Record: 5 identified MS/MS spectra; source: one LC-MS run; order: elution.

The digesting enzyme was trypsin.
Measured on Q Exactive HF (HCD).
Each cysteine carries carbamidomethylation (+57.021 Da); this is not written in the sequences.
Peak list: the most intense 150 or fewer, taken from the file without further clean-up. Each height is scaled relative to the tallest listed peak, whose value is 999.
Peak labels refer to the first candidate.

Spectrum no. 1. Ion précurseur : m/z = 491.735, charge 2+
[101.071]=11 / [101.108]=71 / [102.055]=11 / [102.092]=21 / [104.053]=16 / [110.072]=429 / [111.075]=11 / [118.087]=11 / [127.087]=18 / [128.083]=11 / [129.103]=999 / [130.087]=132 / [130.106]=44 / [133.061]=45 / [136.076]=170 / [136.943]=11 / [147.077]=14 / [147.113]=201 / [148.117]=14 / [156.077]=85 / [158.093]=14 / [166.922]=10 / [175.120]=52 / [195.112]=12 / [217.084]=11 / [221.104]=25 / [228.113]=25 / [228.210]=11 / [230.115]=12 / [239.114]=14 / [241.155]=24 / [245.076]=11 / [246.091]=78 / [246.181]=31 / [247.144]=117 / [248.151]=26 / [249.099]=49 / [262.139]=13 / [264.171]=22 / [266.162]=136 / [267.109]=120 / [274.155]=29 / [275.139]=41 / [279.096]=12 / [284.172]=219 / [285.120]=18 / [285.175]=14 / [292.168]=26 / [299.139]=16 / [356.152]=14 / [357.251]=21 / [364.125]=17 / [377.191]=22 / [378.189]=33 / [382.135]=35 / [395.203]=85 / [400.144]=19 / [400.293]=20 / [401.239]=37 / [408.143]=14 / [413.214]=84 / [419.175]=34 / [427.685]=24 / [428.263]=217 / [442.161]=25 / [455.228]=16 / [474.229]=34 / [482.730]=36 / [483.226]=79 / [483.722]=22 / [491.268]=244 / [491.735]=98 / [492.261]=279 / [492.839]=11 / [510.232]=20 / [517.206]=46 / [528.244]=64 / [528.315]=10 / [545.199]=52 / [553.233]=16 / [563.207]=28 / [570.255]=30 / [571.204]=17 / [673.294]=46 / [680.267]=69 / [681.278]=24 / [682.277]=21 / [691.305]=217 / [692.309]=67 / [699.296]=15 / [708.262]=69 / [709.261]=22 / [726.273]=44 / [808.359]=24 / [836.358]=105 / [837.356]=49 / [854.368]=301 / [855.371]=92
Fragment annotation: [(101.108, "a1"), (102.055, "Imm-E"), (110.072, "Imm-H"), (111.075, "Imm-H iso1"), (129.103, "y1-H2O"), (130.087, "y1-NH3"), (130.106, "y1-H2O iso1"), (136.076, "Imm-Y"), (147.113, "y1"), (148.117, "y1 iso1"), (217.084, "int N(deam)E-CO"), (239.114, "int EH-CO"), (245.076, "int N(deam)E"), (249.099, "int EH-H2O"), (264.171, "a2"), (266.162, "y2-H2O"), (267.109, "int EH"), (274.155, "b2-H2O"), (275.139, "b2-NH3"), (279.096, "int YN(deam)"), (284.172, "y2"), (285.175, "y2 iso1"), (292.168, "b2"), (364.125, "int N(deam)EH-H2O"), (382.135, "int N(deam)EH"), (395.203, "y3-H2O"), (408.143, "int YN(deam)E"), (413.214, "y3"), (419.175, "y6-NH3++"), (427.685, "y6++"), (442.161, "int YYN(deam)"), (455.228, "b3"), (482.730, "precursor-H2O++"), (483.226, "precursor-NH3++"), (491.735, "precursor++"), (510.232, "y4-H2O"), (528.244, "y4"), (545.199, "int YN(deam)EH"), (553.233, "b4-NH3"), (570.255, "b4"), (571.204, "int YYN(deam)E"), (673.294, "y5-H2O"), (691.305, "y5"), (692.309, "y5 iso1"), (699.296, "b5"), (808.359, "a6"), (836.358, "b6"), (837.356, "b6 iso1"), (854.368, "y6"), (855.371, "y6 iso1")]
Proposed sequence: KYYN(deam)EHK (near certain, 99%)
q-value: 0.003; Stretches of unproven order: none

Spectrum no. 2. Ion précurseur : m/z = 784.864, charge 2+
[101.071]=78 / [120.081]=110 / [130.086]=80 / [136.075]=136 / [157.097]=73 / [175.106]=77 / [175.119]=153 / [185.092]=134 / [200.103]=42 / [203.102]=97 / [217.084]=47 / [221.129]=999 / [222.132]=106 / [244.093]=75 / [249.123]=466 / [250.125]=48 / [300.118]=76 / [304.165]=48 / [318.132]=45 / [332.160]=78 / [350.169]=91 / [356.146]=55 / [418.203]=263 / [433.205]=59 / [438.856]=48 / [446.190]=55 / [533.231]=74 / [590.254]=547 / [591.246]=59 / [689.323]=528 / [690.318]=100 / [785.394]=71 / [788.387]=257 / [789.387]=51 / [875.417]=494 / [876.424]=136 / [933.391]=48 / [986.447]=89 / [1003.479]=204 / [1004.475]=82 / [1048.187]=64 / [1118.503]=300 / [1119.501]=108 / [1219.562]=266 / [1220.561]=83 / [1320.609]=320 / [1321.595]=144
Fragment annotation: [(101.071, "Imm-Q"), (120.081, "Imm-F"), (157.097, "int VG"), (175.106, "int TT-CO"), (175.119, "y1"), (185.092, "int TT-H2O"), (203.102, "int TT"), (217.084, "int TD"), (221.129, "a2"), (222.132, "a2 iso1"), (244.093, "int DQ"), (249.123, "b2"), (250.125, "b2 iso1"), (300.118, "int TTD-H2O"), (304.165, "y2"), (318.132, "int TTD"), (332.160, "b3-H2O"), (350.169, "b3"), (418.203, "y3"), (433.205, "b4-H2O"), (446.190, "int TTDQ"), (533.231, "y4"), (590.254, "y5"), (689.323, "y6"), (788.387, "y7"), (789.387, "y7 iso1"), (875.417, "y8"), (876.424, "y8 iso1"), (986.447, "y9-NH3"), (1003.479, "y9"), (1004.475, "y9 iso1"), (1118.503, "y10"), (1119.501, "y10 iso1"), (1219.562, "y11"), (1220.561, "y11 iso1"), (1320.609, "y12")]
Proposed sequence: TFTTDQSVVGDNER (near certain, 99%)
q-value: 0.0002; Stretches of unproven order: T1-F2

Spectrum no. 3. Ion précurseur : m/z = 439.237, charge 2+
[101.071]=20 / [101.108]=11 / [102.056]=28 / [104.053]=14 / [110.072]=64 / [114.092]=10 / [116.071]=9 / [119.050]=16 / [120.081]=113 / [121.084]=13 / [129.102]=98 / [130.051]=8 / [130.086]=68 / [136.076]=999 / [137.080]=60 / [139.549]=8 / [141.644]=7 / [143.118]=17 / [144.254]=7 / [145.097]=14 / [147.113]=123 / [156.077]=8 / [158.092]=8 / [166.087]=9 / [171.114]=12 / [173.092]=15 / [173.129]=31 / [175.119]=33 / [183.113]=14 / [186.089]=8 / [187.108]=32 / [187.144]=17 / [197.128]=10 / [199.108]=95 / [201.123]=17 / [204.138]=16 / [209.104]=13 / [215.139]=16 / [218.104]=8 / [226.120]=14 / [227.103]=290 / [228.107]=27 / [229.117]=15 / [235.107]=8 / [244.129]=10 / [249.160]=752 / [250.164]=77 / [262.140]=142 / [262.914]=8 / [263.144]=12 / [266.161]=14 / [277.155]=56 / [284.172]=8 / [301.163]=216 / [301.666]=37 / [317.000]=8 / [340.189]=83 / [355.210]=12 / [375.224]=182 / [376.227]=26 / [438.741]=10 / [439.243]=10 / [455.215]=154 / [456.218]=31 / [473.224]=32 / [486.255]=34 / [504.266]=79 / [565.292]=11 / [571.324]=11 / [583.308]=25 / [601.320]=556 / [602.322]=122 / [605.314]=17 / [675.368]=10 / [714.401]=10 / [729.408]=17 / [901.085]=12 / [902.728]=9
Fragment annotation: [(101.108, "Imm-K"), (102.056, "Imm-E"), (129.102, "y1-H2O"), (130.086, "y1-NH3"), (136.076, "Imm-Y"), (137.080, "Imm-Y iso1"), (147.113, "y1"), (199.108, "int PE-CO"), (201.123, "int LD-CO"), (227.103, "int PE"), (228.107, "int PE iso1"), (229.117, "int LD"), (244.129, "y2-H2O"), (249.160, "a2"), (250.164, "a2 iso1"), (262.140, "y2"), (263.144, "y2 iso1"), (277.155, "b2"), (301.163, "y5++"), (301.666, "y5++ iso1"), (340.189, "int IPE"), (375.224, "y3"), (376.227, "y3 iso1"), (455.215, "int PELD"), (456.218, "int PELD iso1"), (486.255, "y4-H2O"), (504.266, "y4"), (583.308, "y5-H2O"), (601.320, "y5"), (602.322, "y5 iso1"), (714.401, "y6")]
Proposed sequence: YIPELDK (near certain, 99%)
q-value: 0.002; Stretches of unproven order: none

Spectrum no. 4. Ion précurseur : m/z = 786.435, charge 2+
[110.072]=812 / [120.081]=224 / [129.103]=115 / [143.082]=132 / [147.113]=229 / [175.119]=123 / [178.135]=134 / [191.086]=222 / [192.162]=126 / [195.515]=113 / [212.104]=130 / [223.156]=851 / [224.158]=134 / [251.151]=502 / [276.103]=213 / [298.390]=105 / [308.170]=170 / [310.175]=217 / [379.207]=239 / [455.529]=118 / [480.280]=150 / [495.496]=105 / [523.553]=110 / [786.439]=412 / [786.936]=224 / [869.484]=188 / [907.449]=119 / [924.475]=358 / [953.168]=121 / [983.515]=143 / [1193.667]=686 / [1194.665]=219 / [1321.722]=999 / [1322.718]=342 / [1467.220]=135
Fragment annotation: [(110.072, "Imm-H"), (175.119, "y1"), (212.104, "int NP"), (223.156, "a2"), (224.158, "a2 iso1"), (251.151, "b2"), (308.170, "b3"), (379.207, "b4"), (786.439, "precursor++"), (786.936, "precursor++ iso1"), (869.484, "y8"), (983.515, "y9"), (1193.667, "y11"), (1194.665, "y11 iso1"), (1321.722, "y13"), (1322.718, "y13 iso1")]
Proposed sequence: HIGAPLNPIVNVGDR (very likely, 90%)
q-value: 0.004; Stretches of unproven order: H1-I2, P5-L6, P8-D14

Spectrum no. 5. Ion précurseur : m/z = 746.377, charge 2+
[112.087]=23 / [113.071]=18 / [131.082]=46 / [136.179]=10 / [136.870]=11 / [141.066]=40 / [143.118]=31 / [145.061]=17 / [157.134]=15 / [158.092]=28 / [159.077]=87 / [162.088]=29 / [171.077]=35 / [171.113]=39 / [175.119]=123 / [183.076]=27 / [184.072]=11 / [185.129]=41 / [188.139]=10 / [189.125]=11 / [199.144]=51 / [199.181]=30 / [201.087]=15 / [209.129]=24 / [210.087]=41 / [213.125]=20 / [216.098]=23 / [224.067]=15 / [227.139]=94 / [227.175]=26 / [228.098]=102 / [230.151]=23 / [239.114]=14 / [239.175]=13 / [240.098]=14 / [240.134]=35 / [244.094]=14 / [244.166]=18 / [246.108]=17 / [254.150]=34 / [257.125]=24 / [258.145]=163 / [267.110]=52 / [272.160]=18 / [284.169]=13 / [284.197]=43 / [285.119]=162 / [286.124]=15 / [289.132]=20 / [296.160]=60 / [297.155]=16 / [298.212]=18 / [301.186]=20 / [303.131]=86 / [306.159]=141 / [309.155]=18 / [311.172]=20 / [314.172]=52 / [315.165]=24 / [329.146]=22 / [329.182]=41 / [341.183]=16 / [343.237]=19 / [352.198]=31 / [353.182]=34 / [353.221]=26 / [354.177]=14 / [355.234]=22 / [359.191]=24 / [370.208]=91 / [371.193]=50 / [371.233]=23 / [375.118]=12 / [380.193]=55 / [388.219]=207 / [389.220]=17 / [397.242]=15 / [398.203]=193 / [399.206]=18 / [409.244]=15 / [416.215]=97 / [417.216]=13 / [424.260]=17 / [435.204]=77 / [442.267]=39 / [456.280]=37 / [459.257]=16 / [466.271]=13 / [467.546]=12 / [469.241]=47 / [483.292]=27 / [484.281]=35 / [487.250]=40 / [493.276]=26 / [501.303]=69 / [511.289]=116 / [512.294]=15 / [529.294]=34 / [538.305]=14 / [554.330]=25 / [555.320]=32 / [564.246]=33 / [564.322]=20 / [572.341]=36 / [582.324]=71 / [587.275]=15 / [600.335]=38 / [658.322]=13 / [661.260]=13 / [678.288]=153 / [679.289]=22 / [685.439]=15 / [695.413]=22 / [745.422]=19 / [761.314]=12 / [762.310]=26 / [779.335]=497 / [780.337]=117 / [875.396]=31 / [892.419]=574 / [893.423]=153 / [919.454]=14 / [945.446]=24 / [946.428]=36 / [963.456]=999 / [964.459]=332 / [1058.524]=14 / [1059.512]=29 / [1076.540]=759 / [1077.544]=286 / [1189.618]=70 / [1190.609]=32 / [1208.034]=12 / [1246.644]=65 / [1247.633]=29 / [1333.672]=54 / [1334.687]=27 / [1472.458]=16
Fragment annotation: [(112.087, "Imm-R-NH3"), (131.082, "a2"), (141.066, "b2-H2O"), (143.118, "int GL-CO"), (145.061, "int SG"), (157.134, "int LA-CO"), (158.092, "y1-NH3"), (159.077, "b2"), (171.113, "int GL"), (175.119, "y1"), (185.129, "int LA"), (199.181, "int LL-CO"), (216.098, "int TN"), (227.175, "int LL"), (228.098, "b3-H2O"), (240.134, "int SGL-H2O"), (244.094, "int NE"), (246.108, "b3"), (258.145, "int SGL"), (284.197, "int GLL"), (285.119, "b4-H2O"), (286.124, "b4-H2O iso1"), (289.132, "y2-NH3"), (298.212, "int LLA"), (303.131, "b4"), (306.159, "y2"), (311.172, "int LTN-H2O"), (329.182, "int LTN"), (355.234, "int GLLA"), (359.191, "int TSGL"), (388.219, "a5"), (389.220, "a5 iso1"), (398.203, "b5-H2O"), (399.206, "b5-H2O iso1"), (416.215, "b5"), (417.216, "b5 iso1"), (435.204, "y3"), (501.303, "a6"), (511.289, "b6-H2O"), (512.294, "b6-H2O iso1"), (529.294, "b6"), (564.246, "y4"), (572.341, "a7"), (582.324, "b7-H2O"), (600.335, "b7"), (661.260, "y5-NH3"), (678.288, "y5"), (679.289, "y5 iso1"), (695.413, "b8-H2O"), (762.310, "y6-NH3"), (779.335, "y6"), (780.337, "y6 iso1"), (875.396, "y7-NH3"), (892.419, "y7"), (893.423, "y7 iso1"), (945.446, "y8-H2O"), (946.428, "y8-NH3"), (963.456, "y8"), (964.459, "y8 iso1"), (1058.524, "y9-H2O"), (1059.512, "y9-NH3"), (1076.540, "y9"), (1077.544, "y9 iso1"), (1189.618, "y10"), (1246.644, "y11"), (1333.672, "y12")]
Proposed sequence: GTSGLLALTNEEMR (near certain, 99%)
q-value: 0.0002; Stretches of unproven order: G1-T2